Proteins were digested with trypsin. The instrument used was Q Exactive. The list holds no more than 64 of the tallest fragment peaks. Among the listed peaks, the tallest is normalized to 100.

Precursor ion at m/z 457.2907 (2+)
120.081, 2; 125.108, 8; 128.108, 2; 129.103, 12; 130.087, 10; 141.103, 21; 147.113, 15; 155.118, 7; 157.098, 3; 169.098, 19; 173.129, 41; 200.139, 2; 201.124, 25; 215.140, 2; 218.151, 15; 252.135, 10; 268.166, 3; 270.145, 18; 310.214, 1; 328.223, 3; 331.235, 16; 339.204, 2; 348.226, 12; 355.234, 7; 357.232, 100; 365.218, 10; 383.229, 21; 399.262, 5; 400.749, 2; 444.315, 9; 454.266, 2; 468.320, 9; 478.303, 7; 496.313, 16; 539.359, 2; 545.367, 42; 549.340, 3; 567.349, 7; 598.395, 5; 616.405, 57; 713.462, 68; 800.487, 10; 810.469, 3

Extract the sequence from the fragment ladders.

Precursor neutral mass is 912.567 Da (m/z 457.2907, charge state 2+).

y-ion series, C-terminus onward, starting at 19.018 (water plus a proton):
y1 147.113: +128.095 = K
y2 218.151: +71.038 = A
y3 331.235: +113.084 = L/I
y4 444.315: +113.080 = L/I
y5 545.367: +101.052 = T
y6 616.405: +71.038 = A
y7 713.462: +97.057 = P
y8 800.487: +87.025 = S
The whole peptide (MH+) lies 113.09 above the last y ion, matching L/I

LSPATLLAK matches; calculated mass 912.564 Da. The steps do not tell L from I, so the letters chosen there are not shown by the ladders.

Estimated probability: 0.99
Fragment assignments: 129.103 y1-H2O, 130.087 y1-NH3, 141.103 internal PA-CO, 147.113 y1, 169.098 internal PA, 173.129 a2, 200.139 y2-H2O, 201.124 b2, 215.140 internal TL, 218.151 y2, 252.135 internal PAT-H2O, 270.145 internal PAT, 310.214 internal TLL-H2O, 328.223 internal TLL, 331.235 y3, 348.226 y7-H2O 2+, 357.232 y7 2+, 383.229 internal PATL, 399.262 internal ATLL, 400.749 y8 2+, 444.315 y4, 496.313 internal PATLL, 545.367 y5, 567.349 internal PATLLA, 598.395 y6-H2O, 616.405 y6, 713.462 y7, 800.487 y8